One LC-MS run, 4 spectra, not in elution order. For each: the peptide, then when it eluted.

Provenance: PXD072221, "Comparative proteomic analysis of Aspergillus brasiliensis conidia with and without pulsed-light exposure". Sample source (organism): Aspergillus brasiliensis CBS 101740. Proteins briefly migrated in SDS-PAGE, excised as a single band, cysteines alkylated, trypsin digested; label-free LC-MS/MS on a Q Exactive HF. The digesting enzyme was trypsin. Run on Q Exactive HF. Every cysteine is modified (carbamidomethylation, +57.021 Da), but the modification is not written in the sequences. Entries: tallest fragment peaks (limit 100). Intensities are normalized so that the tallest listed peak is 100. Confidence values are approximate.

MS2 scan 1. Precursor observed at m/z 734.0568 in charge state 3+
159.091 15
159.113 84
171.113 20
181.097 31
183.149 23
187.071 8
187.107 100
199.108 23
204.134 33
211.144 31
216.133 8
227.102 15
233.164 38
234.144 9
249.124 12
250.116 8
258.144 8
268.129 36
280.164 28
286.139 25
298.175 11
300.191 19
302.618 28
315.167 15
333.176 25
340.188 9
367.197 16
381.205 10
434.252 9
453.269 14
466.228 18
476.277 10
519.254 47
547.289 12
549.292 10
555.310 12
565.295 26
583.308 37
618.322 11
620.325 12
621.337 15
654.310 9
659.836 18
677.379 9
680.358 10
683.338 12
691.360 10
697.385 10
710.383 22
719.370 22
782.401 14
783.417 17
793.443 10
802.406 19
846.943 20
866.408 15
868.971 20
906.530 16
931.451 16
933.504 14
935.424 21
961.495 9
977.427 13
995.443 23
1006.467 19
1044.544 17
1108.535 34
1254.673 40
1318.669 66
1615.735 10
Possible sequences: {"SVIPTSPTVPLLEM(ox)TVWEGK": "99%"}
Fragment ions: 204.13 y_2; 333.18 y_3; 519.25 y_4; 618.32 y_5; 719.37 y_6; 866.41 y_7; 995.44 y_8; 1108.54 y_9; 1318.67 y_11; 659.84 y_11(2+); 187.11 b_2; 300.19 b_3; 783.42 b_8; 315.17 y_3-18; 802.41 y_7-64; 931.45 y_8-64; 977.43 y_8-18; 1254.67 y_11-64; 159.11 a_2; 268.13 int. PTS-18; 280.16 int. PTV-18; 286.14 int. PTS; 298.18 int. PTV; 453.27 int. PLLE; 583.31 int. PTSPTV; 159.09 imm(W)
Retention time: 81.8 min

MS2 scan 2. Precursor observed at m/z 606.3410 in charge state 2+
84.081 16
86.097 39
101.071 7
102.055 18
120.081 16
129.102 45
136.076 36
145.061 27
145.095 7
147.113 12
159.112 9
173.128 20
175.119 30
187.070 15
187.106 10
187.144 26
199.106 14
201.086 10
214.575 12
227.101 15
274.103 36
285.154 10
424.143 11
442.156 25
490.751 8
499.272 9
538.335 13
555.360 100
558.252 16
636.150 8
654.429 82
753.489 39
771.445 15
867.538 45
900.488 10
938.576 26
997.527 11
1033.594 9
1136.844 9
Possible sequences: {"SGEANVVPALVR": "99%"}
Fragment ions: 175.12 y_1; 555.36 y_5; 654.43 y_6; 753.49 y_7; 867.54 y_8; 938.58 y_9; 145.06 b_2; 274.10 b_3; 558.25 b_6; 538.34 y_5-17; 442.16 b_5-17; 187.07 int. GE; 201.09 int. EA; 285.15 int. ANV; 86.10 imm(L/I); 102.06 imm(E)
Retention time: 45.0 min

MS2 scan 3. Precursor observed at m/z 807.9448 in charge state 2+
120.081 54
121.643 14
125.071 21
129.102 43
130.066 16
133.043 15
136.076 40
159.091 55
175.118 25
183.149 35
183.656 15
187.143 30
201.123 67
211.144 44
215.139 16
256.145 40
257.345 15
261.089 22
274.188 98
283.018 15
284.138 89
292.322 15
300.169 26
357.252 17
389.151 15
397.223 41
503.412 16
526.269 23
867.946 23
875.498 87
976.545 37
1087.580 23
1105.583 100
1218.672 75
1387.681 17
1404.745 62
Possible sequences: {"IPWIETPIIYDVR": "99%"}
Fragment ions: 175.12 y_1; 274.19 y_2; 875.50 y_7; 976.55 y_8; 1105.58 y_9; 1218.67 y_10; 1404.75 y_11; 211.14 b_2; 397.22 b_3; 1087.58 y_9-18; 183.15 a_2; 256.15 int. PW-28; 284.14 int. PW; 300.17 int. WI; 526.27 int. PWIE; 136.08 imm(Y); 159.09 imm(W)
Retention time: 82.1 min

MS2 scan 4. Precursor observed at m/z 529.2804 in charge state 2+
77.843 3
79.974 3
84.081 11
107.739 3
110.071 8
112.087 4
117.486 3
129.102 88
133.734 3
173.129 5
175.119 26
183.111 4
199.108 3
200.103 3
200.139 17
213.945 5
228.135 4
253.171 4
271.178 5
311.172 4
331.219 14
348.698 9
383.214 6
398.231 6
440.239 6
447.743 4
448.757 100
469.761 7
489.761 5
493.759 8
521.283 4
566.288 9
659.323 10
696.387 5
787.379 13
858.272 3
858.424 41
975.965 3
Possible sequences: {"AKAQEFAHR": "99%"}
Fragment ions: 175.12 y_1; 383.21 y_3; 659.32 y_5; 787.38 y_6; 858.42 y_7; 493.76 y_8(2+); 200.14 b_2; 271.18 b_3; 183.11 b_2-17; 253.17 b_3-18; 84.08 imm(K-17); 110.07 imm(H); 112.09 imm(R-17)
Retention time: 3.6 min